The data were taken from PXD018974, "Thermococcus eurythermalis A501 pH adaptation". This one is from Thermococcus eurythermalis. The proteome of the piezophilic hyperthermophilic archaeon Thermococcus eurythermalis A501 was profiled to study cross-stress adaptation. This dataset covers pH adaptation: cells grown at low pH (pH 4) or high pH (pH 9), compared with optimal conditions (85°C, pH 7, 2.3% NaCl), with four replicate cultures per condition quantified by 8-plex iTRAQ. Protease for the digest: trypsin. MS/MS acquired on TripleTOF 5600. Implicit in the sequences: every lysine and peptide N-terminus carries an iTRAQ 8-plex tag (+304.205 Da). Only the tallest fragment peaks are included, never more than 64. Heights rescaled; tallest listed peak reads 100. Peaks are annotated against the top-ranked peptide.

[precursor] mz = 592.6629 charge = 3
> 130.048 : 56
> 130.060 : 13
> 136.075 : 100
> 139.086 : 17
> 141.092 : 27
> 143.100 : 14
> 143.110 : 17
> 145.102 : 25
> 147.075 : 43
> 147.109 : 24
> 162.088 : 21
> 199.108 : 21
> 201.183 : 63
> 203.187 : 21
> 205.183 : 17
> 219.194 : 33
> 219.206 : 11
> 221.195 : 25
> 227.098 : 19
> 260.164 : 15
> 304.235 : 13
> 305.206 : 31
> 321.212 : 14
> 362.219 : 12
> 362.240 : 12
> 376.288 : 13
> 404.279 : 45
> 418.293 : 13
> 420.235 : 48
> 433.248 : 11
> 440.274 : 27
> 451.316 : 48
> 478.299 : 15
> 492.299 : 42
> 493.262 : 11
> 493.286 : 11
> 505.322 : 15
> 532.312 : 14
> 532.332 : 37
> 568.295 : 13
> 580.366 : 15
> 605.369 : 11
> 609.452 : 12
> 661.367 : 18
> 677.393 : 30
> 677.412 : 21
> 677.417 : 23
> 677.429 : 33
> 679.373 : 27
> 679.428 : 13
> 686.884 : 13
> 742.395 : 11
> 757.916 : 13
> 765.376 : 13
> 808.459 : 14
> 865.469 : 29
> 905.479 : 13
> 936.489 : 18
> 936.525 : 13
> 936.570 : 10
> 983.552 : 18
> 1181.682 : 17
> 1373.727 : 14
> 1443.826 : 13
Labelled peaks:
mz,ion
451.32,y(1) +K
580.37,y(2) +E
677.41,y(3) +P
404.28,b(1) +V
532.33,b(2) +Q
679.43,b(3) +F
808.46,b(4) +E
865.47,b(5) +G
936.53,b(6) +A
376.29,a(1)
136.08,imm. Y
Putative peptide: VQFEGAYPEK
Probability correct: 99%
Competing matches: n/a
PTMs: only the fixed ones; Molecular formula: C68[13C]14H126N18[15N]2O23; Mass error: -2.6 ppm; Bond coverage: 9 of 9; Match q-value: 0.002; Protein match: Glutaredoxin (TEU_06555, A0A097QU65); Residues: 206-215; Organism: Thermococcus eurythermalis; Observed mass: 1774.967 Da; Order not shown by the fragments: none